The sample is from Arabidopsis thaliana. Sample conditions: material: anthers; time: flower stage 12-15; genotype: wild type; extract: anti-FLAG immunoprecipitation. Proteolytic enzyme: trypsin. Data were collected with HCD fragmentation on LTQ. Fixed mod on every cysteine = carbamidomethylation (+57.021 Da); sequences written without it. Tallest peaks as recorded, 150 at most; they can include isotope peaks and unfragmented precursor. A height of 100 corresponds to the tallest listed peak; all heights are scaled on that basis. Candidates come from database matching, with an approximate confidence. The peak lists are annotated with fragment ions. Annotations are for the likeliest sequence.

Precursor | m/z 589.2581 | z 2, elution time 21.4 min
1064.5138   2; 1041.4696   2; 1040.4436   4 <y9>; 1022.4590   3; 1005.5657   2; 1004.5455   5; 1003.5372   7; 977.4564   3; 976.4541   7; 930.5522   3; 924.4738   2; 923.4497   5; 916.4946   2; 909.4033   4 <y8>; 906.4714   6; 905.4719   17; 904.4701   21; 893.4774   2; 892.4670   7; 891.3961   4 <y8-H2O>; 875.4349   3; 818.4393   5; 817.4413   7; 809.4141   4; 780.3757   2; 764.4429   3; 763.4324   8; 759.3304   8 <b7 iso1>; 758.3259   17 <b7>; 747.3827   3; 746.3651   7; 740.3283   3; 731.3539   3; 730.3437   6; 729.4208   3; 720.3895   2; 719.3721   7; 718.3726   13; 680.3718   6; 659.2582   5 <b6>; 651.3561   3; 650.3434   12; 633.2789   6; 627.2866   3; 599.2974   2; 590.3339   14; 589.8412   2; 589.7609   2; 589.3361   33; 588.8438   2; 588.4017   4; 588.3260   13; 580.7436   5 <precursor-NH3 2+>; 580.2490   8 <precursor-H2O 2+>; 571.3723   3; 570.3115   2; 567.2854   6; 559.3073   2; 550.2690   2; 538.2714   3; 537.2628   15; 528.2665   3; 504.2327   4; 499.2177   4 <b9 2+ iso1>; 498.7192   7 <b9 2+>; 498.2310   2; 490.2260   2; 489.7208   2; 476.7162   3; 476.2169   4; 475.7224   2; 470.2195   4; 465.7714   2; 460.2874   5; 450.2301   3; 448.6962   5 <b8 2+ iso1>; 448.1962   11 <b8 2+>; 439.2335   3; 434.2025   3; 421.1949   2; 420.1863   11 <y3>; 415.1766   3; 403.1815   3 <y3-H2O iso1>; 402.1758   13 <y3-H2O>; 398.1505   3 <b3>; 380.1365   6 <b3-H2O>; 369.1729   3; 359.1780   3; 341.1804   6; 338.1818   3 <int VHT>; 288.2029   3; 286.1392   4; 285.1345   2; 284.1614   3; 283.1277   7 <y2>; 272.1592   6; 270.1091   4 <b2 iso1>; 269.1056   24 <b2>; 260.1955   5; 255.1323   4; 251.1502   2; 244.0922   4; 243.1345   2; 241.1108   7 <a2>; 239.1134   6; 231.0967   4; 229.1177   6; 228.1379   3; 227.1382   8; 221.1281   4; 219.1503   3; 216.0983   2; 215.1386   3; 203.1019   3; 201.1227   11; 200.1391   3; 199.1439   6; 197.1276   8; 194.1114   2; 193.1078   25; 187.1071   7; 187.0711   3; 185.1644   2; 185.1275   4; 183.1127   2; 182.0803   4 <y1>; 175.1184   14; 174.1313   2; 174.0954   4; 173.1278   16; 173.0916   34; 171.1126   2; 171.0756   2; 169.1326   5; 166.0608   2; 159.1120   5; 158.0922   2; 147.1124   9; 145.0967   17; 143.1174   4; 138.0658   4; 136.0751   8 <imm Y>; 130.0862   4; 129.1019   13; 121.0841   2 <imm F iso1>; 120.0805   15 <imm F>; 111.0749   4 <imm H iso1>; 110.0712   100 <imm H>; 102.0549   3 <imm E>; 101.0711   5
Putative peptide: HMEGFGVHTY
ID confidence: 0.99
Not ruled out: n/a
PTMs: none | Theoretical neutral mass: 1176.5022 Da | Error: -0.5 ppm | Explained intensity: 31% | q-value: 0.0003 | Observed mass: 1176.502 Da | Termini: one end was not made by the enzyme | Order not fixed by the main ion series: G4-G6